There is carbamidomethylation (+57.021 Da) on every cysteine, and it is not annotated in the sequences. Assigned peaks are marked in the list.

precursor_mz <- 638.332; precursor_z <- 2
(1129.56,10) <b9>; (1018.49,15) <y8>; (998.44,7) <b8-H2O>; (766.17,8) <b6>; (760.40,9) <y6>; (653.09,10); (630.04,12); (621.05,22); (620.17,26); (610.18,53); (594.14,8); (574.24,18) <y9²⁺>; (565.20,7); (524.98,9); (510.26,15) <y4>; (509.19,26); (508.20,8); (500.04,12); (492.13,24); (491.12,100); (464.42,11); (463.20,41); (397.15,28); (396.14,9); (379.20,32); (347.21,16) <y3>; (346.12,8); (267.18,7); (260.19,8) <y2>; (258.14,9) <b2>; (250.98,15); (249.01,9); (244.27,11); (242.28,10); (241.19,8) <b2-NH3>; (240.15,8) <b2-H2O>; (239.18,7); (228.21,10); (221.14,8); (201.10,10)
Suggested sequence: KEEEHLYSIK
Match confidence: 0.99
Modifications: none
Chemical formula: C57H90N14O19
From protein: Uncharacterized protein YmaE (ymaE, O31787)
Protein positions: 58-67
Taxon: Bacillus subtilis

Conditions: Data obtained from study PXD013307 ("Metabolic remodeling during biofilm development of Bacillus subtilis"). Sample organism: Bacillus subtilis subsp. subtilis NCIB 3610 = ATCC 6051 = DSM 10. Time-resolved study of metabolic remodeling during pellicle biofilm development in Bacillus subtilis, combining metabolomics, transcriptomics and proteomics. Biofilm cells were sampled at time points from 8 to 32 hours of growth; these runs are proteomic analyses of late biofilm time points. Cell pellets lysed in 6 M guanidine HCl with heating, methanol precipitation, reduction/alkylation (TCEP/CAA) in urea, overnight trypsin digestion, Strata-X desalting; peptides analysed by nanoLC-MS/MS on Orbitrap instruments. Conditions of this sample: strain: NCIB 3610; material: pellicle biofilm cells; time: 32 h. Proteolysis: trypsin. Which fragmentation method? HCD. Fragment m/z values are accurate only to about 0.5.